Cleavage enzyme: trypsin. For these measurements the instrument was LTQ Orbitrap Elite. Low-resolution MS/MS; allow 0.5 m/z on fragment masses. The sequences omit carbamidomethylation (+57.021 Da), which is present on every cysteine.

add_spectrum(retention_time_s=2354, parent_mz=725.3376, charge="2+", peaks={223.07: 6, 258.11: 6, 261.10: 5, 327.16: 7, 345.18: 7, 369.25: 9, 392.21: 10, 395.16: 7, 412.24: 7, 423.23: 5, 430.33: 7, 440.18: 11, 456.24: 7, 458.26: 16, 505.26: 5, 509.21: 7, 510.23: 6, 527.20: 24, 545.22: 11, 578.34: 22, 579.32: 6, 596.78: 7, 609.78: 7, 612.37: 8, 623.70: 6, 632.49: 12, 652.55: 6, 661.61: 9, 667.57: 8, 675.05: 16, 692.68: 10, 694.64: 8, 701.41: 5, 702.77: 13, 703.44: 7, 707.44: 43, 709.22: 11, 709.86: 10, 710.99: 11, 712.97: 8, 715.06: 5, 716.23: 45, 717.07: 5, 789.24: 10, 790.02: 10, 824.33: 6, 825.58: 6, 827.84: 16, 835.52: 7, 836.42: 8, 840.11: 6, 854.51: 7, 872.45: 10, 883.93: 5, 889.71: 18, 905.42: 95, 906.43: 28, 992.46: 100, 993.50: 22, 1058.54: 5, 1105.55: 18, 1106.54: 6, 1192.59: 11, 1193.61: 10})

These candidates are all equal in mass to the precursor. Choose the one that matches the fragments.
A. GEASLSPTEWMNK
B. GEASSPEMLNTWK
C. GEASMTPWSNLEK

Answer A: GEASLSPTEWMNK. Per candidate, the matched b and y ions number 16 for A, 9 for B and 6 for C.

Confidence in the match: 99%
Fragment assignments:
258.11	b_3
261.10	y_2
327.16	b_4-H2O
345.18	b_4
392.21	y_3
430.33	a_5
440.18	b_5-H2O
458.26	b_5
527.20	b_6-H2O
545.22	b_6
578.34	y_4
579.32	y_4 isotope
596.78	y_10 2+
632.49	y_11 2+
707.44	y_5
716.23	parent-H2O 2+
854.51	b_9-H2O
872.45	b_9
905.42	y_7
906.43	y_7 isotope
992.46	y_8
993.50	y_8 isotope
1058.54	b_10
1105.55	y_9
1106.54	y_9 isotope
1192.59	y_10
1193.61	y_10 isotope